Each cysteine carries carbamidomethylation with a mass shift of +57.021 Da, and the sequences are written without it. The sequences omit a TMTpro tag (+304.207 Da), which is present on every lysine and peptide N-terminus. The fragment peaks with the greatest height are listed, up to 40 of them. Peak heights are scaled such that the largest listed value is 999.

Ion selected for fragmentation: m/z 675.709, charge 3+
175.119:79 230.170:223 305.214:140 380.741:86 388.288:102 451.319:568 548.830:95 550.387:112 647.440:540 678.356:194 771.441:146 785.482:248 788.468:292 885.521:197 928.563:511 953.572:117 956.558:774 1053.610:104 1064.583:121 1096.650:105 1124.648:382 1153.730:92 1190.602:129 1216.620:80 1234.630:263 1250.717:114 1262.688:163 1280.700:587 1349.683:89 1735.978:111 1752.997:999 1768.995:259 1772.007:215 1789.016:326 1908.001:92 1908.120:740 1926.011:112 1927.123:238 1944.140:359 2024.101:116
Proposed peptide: RAQQPAPASS(ph)PVK [90%]; or RAQQPAPAS(ph)SPVK [10%]
Localization is not certain.
Chemical formula: C73[13C]14H148N21[15N]4O27P; From protein: Myocardin-related transcription factor A (Mrtfa, Q8K4J6); Residues: 597-609; Protein's organism: Mus musculus; Neutral mass: 2024.105 Da; Order not fixed by the main ion series: R1-Q4, S9-S10
Peak labels for the leading candidate:
175.119 79 unknown
230.170 223 unknown
305.214 140 cleaved tag
380.741 86 unknown
388.288 102 unknown
451.319 568 y1
548.830 95 unknown
550.387 112 y2
647.440 540 y3
678.356 194 unknown
771.441 146 b4-NH3
785.482 248 unknown
788.468 292 b4
885.521 197 b5
928.563 511 a6
953.572 117 unknown
956.558 774 b6
1053.610 104 b7
1064.583 121 unknown
1096.650 105 a8
1124.648 382 b8
1153.730 92 unknown
1190.602 129 unknown
1216.620 80 unknown
1234.630 263 unknown
1250.717 114 unknown
1262.688 163 unknown
1280.700 587 b10-H3PO4
1349.683 89 unknown
1735.978 111 unknown
1752.997 999 unknown
1768.995 259 unknown
1772.007 215 unknown
1789.016 326 unknown
1908.001 92 unknown
1908.120 740 unknown
1926.011 112 unknown
1927.123 238 unknown
1944.140 359 unknown
2024.101 116 unknown

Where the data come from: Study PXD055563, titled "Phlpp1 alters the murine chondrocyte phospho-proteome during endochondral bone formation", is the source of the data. In terms of species, the sample is from Mus musculus. Sample conditions: material: chondrocytes; extract: phosphopeptide enriched (Fe-NTA); fraction: 11. Digestion enzyme: trypsin. The experiment used Orbitrap Fusion Lumos as its mass spectrometer.